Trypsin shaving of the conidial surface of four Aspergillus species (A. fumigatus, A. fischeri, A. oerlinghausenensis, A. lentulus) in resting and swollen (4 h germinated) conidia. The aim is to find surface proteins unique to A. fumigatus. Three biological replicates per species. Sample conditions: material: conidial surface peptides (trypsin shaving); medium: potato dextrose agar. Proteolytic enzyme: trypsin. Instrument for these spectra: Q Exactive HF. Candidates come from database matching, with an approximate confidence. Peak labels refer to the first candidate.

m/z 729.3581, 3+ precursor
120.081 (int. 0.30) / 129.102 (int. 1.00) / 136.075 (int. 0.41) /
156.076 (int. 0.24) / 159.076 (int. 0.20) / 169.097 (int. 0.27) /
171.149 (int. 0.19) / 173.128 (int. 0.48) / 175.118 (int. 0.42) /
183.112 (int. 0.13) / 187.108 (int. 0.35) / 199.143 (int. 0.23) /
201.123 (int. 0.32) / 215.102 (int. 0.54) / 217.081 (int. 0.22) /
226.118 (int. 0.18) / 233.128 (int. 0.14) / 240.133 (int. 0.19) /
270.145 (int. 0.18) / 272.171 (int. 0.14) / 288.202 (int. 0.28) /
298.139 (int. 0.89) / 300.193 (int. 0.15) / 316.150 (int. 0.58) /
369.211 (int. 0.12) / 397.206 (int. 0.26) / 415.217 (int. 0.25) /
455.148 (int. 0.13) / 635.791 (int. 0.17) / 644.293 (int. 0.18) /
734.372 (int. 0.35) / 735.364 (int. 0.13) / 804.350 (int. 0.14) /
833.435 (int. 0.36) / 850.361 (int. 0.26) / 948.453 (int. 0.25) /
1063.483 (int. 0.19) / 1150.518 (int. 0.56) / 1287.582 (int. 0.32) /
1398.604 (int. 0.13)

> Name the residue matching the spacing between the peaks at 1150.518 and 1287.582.
The separation is 137.064, consistent with histidine (H) at residue mass 137.059.

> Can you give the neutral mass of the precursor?
It is 2185.052 Da, since (m/z − 1.00728) × 3 gives that value.

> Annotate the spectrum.
internal SA: 159.08
internal VV-CO: 171.15
internal TV-CO: 173.13
y1: 175.12
internal TV-H2O: 183.11
a2: 187.11
internal VV: 199.14
internal TV: 201.12
b2: 215.10
internal DT: 217.08
y2: 288.20
b3-H2O: 298.14
internal TVV: 300.19
b3: 316.15
b4-H2O: 397.21
b4: 415.22
internal HSDD: 455.15
y11²⁺: 644.29
y6: 734.37
y7: 833.44
y8: 948.45
y9: 1063.48
y10: 1150.52
y11: 1287.58
y12-NH3: 1398.60

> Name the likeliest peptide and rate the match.
VDTVVVSAQHSDDVSTEELR (confidence 0.99)

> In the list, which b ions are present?
b2, b3 and b4.

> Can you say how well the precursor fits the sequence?
m/z calculated: 729.3572. Resulting error: +1.2 ppm.

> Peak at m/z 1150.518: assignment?
m/z 1150.518 corresponds to y10, i.e. the last 10 residues (SDDVSTEELR), charge 1+.